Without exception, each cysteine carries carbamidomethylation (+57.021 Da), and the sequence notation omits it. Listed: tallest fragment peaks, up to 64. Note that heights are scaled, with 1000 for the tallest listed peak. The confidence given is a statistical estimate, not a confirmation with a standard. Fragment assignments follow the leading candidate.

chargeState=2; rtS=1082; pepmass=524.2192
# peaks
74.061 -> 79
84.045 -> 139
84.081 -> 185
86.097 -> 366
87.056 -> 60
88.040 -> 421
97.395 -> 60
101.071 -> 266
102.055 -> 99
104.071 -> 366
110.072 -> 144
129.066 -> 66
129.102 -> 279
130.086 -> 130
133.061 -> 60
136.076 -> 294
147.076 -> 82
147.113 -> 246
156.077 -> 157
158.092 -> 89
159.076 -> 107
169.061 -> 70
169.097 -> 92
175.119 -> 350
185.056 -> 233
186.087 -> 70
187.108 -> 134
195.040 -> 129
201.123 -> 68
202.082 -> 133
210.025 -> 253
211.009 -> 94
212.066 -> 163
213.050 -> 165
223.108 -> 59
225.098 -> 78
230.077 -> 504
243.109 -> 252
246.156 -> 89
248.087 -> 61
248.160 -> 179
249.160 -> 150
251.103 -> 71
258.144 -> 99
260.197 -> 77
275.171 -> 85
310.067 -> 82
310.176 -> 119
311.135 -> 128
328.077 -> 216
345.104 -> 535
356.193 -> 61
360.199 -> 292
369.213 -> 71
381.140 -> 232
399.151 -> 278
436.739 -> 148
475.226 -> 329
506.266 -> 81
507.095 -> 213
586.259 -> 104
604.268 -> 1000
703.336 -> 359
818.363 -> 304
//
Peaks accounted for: 84.045 -> imm E-H2O, 87.056 -> imm N, 88.040 -> a1, 102.055 -> imm E, 158.092 -> y1-NH3, 175.119 -> y1, 186.087 -> internal-NA, 202.082 -> a2, 212.066 -> b2-H2O, 213.050 -> b2-NH3, 230.077 -> b2, 246.156 -> y2, 328.077 -> b3-NH3, 345.104 -> b3, 360.199 -> y3, 475.226 -> y4, 586.259 -> y5-H2O, 604.268 -> y5, 703.336 -> y6, 818.363 -> y7
Best hit: DNDVEDNAR [very strong]
Modified residues: none
Theoretical neutral mass: 1046.4265 Da
Error: -2.5 ppm
Species: Porites lobata
Observed mass: 1046.424 Da
Peptide ends: one end was not made by the enzyme
Order taken from the database: D1-N2

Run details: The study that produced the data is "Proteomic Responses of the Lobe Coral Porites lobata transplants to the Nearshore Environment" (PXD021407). The sample under study is from Porites lobata. Reciprocal transplant experiment with lobe coral colonies from a polluted nearshore site and a less polluted offshore site, testing whether the populations are locally adapted. Fragments of three colonies per population were back- or cross-transplanted for 30 days (4 origin-by-site treatments) and the coral host proteome was compared. Coral host S9 fraction in 6 M urea, centrifuged to remove zooxanthellae; reduced, alkylated, trypsin-digested; nanoLC C18 (5-35% acetonitrile, 90 min) on Q Exactive, top-20 DDA, triplicate injections, QC every 5th injection. Sample conditions: material: coral fragment; extract: host S9 post-mitochondrial protein fraction, tryptic digest. Protease used: trypsin. Instrument and fragmentation method: Q Exactive, HCD.